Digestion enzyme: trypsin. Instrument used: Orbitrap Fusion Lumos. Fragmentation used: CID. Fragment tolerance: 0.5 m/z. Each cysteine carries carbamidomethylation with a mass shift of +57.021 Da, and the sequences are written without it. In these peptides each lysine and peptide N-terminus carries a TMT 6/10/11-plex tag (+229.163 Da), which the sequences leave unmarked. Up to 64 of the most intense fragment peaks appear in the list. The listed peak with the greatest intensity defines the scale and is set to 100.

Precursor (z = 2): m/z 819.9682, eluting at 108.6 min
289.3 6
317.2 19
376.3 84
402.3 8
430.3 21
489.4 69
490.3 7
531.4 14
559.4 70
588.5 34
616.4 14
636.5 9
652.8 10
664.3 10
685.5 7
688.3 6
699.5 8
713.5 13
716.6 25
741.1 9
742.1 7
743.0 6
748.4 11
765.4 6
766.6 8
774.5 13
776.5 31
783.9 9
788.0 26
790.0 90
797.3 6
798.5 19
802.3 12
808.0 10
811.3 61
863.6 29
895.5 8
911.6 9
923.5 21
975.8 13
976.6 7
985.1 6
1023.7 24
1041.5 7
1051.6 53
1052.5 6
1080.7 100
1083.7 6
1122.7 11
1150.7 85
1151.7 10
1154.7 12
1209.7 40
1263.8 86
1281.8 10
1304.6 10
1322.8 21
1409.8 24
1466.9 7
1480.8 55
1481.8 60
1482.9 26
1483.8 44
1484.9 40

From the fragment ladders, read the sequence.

The precursor ion (m/z 819.9682, charge 2+) has a neutral mass of 1637.922 Da.

y series, read from the C-terminus, beginning at water plus a proton (19.018):
y1 376.3: +357.3 = K(+229.16)
y2 489.4: +113.1 = L/I
y3 588.5: +99.1 = V
y4 716.6: +128.1 = Q
y5 863.6: +147.0 = F
y6 1023.7: +160.1 = C(+57.02)
y7 1080.7: +57.0 = G
y8 1209.7: +129.0 = E
y9 1322.8: +113.1 = L/I
Step from the final y ion to the whole peptide (MH+): 316.1 = S with the terminal +229.16

b fragments, read from the N-terminus, starting with one proton (1.007):
b1 317.2: +316.2 = S with the terminal +229.16
b2 430.3: +113.1 = L/I
b3 559.4: +129.1 = E
b4 616.4: +57.0 = G
b5 776.5: +160.1 = C(+57.02)
b6 923.5: +147.0 = F
b7 1051.6: +128.1 = Q
b8 1150.7: +99.1 = V
b9 1263.8: +113.1 = L/I
From the last b ion up to MH+ less water: 357.1 = K(+229.16)

Matched peptide: SLEGCFQVIK. Calculated mass: 1637.922 Da. The steps do not tell L from I, so the letters chosen there are not shown by the ladders.

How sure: 99%
Fragment ions: {"289.3": "a1", "317.2": "b1", "376.3": "y1", "402.3": "a2", "430.3": "b2", "489.4": "y2", "490.3": "y2 iso1", "531.4": "a3", "559.4": "b3", "588.5": "y3", "616.4": "b4", "699.5": "y4-NH3", "716.6": "y4", "776.5": "b5", "811.3": "precursor-H2O++", "863.6": "y5", "895.5": "a6", "923.5": "b6", "1023.7": "y6", "1051.6": "b7", "1052.5": "b7 iso1", "1080.7": "y7", "1150.7": "b8", "1151.7": "b8 iso1", "1209.7": "y8", "1263.8": "b9", "1322.8": "y9"}